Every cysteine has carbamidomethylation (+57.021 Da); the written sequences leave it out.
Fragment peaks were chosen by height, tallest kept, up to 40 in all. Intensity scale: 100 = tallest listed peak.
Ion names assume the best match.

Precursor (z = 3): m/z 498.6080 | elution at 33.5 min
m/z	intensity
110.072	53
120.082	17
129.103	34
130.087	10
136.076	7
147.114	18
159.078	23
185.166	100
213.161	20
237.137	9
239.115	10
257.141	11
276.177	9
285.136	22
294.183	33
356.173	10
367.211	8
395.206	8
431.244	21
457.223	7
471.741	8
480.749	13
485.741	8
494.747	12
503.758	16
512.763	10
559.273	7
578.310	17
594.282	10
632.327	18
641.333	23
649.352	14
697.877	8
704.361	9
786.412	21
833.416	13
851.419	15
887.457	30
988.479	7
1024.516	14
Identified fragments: a2 (185.166) | Imm-H (110.072) | y1-18 (129.103) | y2 (294.183) | y7 (887.457) | int. GT (159.078) | y11^2+ (641.333) | int. FH (285.136) | y6 (786.412) | y3 (431.244) | b2 (213.161) | y1 (147.114) | y5-17 (632.327) | Imm-F (120.082) | y4 (578.310) | y8-18^2+ (503.758) | y8 (1024.516) | y5 (649.352) | int. FH-28 (257.141) | int. HT (239.115) | y8^2+ (512.763) | int. HAF (356.173) | y1-17 (130.087) | int. VH (237.137) | y12^2+ (697.877) | int. GTVH (395.206) | int. THAF (457.223)
Candidates:
- VLGTVHTHAFHFK (99%)
Elemental formula: C71H104N20O16 | Error: +5.5 ppm | Explained intensity: 82% | Protein: Amine oxidase [copper-containing] 2 (AOC2, O75106) | Location: 511-523

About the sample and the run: Sample: Homo sapiens. The digestion used trypsin. Fragmentation was carried out by HCD.